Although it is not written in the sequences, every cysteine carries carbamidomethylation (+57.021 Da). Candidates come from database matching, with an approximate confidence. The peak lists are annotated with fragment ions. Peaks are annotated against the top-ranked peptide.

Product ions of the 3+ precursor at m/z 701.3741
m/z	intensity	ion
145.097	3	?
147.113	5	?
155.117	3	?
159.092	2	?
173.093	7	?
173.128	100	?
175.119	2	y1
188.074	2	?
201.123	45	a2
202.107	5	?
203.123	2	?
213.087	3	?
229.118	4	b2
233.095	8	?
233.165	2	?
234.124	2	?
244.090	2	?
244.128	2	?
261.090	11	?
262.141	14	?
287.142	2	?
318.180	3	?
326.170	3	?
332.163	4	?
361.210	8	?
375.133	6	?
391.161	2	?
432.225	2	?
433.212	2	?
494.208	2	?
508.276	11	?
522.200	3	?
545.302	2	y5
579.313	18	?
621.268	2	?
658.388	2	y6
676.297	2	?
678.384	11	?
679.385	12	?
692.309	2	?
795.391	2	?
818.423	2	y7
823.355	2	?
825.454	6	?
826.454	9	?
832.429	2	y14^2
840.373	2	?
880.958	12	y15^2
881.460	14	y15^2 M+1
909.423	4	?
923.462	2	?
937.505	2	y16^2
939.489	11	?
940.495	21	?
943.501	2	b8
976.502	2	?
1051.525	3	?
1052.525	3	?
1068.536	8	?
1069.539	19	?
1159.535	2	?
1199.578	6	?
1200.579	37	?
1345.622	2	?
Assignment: IDIPANRYDLLCIEGLAR
Confidence in the match: good, 90%
Close rivals: none
Bonds covered: 8 of 17
Protein: phenylalanine--tRNA ligase (Esi_0024_0158, D8LJA1)
Likely co-fragmented peptide: TVMENFVAFVDK (2+), giving 147.113 [y1] | 262.141 [y2] | 332.163 [b3] | 361.210 [y3] | 508.276 [y4] | 579.313 [y5] | 678.384 [y6] | 825.454 [y7] | 939.489 [y8] | 1068.536 [y9] | 1199.578 [y10]

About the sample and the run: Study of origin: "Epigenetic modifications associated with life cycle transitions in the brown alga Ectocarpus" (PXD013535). Organism(s): Ectocarpus siliculosus. Digestion of the proteins employed trypsin. For these measurements the instrument was Q Exactive HF-X and fragmentation was done by HCD.